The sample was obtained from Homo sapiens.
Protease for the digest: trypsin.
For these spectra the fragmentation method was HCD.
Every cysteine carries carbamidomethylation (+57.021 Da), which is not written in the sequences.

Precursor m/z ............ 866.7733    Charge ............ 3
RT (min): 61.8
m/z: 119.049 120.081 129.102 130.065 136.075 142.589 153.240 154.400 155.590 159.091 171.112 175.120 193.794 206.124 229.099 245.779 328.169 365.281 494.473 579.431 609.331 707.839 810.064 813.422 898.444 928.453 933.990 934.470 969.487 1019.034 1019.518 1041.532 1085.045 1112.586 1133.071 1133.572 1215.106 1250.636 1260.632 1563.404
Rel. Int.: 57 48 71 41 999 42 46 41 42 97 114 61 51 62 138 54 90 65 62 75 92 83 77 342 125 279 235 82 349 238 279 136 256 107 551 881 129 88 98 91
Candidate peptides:
- VAYPMVAAYSASKFALDGFFSSIR	high
Modified residues: none | Calculated mass: 2597.2988 Da | Explained intensity: 72% | Source protein: 11-beta-hydroxysteroid dehydrogenase 1 (HSD11B1, P28845) | Position in protein: 175-198 | Observed mass: 2597.298 Da | Residues whose order the peaks leave open: V1-A2, P4-M5, Y9-F14, G18-F19, F20-I23
Fragment matches:
120.081 → immonium F
136.075 → immonium Y
171.112 → b2
175.120 → y1
229.099 → PM internal
328.169 → PMV internal
609.331 → y5
810.064 → y22³⁺
813.422 → y7
898.444 → y16²⁺
928.453 → y8
933.990 → y17²⁺
969.487 → y18²⁺
1019.034 → y19²⁺
1041.532 → y9
1112.586 → y10
1133.071 → y21²⁺
1133.572 → y21²⁺ iso1